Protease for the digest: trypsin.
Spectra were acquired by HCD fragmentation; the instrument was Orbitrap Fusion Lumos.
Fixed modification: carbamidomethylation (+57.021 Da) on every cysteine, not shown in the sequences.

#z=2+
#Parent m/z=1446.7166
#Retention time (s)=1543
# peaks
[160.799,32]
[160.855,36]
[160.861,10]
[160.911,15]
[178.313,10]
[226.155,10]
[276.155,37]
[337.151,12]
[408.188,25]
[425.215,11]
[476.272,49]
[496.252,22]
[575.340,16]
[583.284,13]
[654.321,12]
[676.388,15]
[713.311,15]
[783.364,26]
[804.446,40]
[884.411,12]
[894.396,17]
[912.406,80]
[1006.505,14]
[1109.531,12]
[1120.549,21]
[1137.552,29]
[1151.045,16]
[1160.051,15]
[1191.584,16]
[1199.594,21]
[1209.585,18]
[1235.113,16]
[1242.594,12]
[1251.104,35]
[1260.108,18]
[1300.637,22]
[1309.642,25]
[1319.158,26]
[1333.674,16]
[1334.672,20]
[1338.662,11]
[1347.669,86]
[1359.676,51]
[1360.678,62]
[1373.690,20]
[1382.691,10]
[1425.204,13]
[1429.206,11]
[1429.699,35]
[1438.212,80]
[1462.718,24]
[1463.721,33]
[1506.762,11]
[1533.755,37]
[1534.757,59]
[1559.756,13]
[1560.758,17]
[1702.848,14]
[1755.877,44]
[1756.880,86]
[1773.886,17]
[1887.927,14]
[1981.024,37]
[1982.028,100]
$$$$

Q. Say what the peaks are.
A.
276.155	y(2)
476.272	y(4)
575.340	y(5)
676.388	y(6)
804.446	y(7)
1006.505	y(9)
1120.549	y(10)
1191.584	y(11)
1359.676	y(13)
1559.756	y(15)
1755.877	y(17)
1981.024	y(19)
425.215	b(5)
496.252	b(6)
583.284	b(7)
654.321	b(8)
783.364	b(9)
912.406	b(10)
1137.552	b(12)
1333.674	b(14)
1462.718	b(15)
1533.755	b(16)
1309.642	y(26)-H2O^2
1338.662	y(27)-NH3^2
337.151	b(4)-NH3
408.188	b(5)-NH3
894.396	b(10)-H2O
1151.045	b(24)-NH3^2
1251.104	b(26)-NH3^2
1300.637	b(27)-NH3^2
884.411	a(10)
1438.212	parent-NH3^2
226.155	internal PK
1334.672	b(14) M+1
1360.678	y(13) M+1
1463.721	b(15) M+1
1534.757	b(16) M+1
1560.758	y(15) M+1
1756.880	y(17) M+1

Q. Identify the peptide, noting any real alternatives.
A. AQGPAASAEEPKPVEAPAANSDQTVTVKE (almost certain, 99%)

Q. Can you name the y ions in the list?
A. y2, y4, y5, y6, y7, y9, y10, y11, y13, y15, y17 and y19.

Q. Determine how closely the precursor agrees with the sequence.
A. Calc. m/z 1446.7147, error +1.3 ppm.

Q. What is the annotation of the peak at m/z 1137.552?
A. m/z 1137.552 is due to b(12), that is, the first 12 residues (AQGPAASAEEPK), charge 1+.